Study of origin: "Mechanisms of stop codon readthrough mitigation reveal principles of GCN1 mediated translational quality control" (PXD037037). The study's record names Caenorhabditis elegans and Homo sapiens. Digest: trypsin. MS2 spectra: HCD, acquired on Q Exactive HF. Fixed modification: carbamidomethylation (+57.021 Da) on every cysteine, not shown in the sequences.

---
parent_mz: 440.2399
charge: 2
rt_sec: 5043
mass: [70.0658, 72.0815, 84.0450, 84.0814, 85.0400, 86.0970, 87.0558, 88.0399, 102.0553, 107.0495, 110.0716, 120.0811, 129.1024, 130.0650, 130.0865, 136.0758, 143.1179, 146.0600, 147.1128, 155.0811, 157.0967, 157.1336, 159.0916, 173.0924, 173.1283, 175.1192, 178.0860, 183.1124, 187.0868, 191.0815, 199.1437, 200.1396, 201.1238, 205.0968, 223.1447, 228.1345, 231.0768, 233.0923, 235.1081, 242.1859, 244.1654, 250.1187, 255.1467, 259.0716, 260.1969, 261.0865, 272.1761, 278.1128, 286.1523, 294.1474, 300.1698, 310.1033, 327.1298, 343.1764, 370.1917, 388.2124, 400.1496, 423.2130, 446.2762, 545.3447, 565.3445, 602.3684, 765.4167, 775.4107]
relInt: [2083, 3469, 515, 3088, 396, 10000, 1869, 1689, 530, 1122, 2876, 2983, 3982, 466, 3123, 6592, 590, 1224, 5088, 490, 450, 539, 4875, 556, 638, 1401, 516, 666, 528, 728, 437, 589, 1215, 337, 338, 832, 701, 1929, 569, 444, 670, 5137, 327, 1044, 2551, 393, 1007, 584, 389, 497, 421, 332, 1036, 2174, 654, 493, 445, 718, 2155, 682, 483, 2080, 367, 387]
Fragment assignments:
147.1128,y1
260.1969,y2
446.2762,y3
545.3447,y4
602.3684,y5
278.1128,b2
129.1024,y1-H2O
130.0865,y1-NH3
242.1859,y2-H2O
261.0865,b2-NH3
87.0558,a1
250.1187,a2
157.0967,internal GV
272.1761,internal WL-CO
300.1698,internal WL
343.1764,internal GVW
72.0815,imm(V)
84.0814,imm(K-NH3)
86.0970,imm(L/I)
136.0758,imm(Y)
159.0916,imm(W)
Proposed sequence: NYGVWLK
Certainty: 99%
Mods: none | Elemental formula: C43H62N10O10 | Calculated mass: 878.4650 Da | Error: +0.2 ppm | Explained intensity: 63% | Cleavages seen: 5 of 6 | Stretches of unproven order: N1-Y2